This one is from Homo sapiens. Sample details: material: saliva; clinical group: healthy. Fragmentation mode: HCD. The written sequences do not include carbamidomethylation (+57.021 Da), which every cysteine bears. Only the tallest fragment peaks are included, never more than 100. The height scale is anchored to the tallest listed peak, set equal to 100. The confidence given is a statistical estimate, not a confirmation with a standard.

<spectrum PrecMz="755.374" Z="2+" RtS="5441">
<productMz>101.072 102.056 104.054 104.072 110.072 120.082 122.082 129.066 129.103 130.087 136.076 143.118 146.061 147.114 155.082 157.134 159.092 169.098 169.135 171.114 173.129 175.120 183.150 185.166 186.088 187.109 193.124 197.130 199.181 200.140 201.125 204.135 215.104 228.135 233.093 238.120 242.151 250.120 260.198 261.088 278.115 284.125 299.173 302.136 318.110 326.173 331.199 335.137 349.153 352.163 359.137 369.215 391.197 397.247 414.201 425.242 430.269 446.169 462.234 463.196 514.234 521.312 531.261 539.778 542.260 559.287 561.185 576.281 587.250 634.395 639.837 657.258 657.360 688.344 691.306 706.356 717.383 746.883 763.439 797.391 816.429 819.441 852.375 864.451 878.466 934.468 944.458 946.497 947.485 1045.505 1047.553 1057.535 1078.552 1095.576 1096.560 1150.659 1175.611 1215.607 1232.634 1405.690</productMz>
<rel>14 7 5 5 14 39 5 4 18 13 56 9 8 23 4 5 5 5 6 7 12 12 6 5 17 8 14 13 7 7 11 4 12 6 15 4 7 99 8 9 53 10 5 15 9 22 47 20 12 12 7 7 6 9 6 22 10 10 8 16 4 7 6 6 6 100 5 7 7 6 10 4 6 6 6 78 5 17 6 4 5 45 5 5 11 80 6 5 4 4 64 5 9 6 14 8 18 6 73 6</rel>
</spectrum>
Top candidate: NYGQLDIFPARDT (high, 99%)
Elemental formula: C67H100N18O22
Matched intensity: 59%
Species: Homo sapiens
Identified fragments:
- imm. Q, 101.072
- y1-H2O, 102.056
- imm. F, 120.082
- imm. Y, 136.076
- internal PA, 169.098
- internal GQ, 186.088
- internal QL, 242.151
- a2, 250.120
- b2-NH3, 261.088
- b2, 278.115
- internal GQL, 299.173
- b3-NH3, 318.110
- b3, 335.137
- internal YGQ, 349.153
- y3, 391.197
- internal GQLD, 414.201
- b4-NH3, 446.169
- y4, 462.234
- b4, 463.196
- y5-NH3, 542.260
- y5, 559.287
- b5, 576.281
- y6-H2O, 688.344
- b6, 691.306
- y6, 706.356
- y7, 819.441
- y8, 934.468
- y9, 1047.553
- y10, 1175.611
- y11-NH3, 1215.607
- y11, 1232.634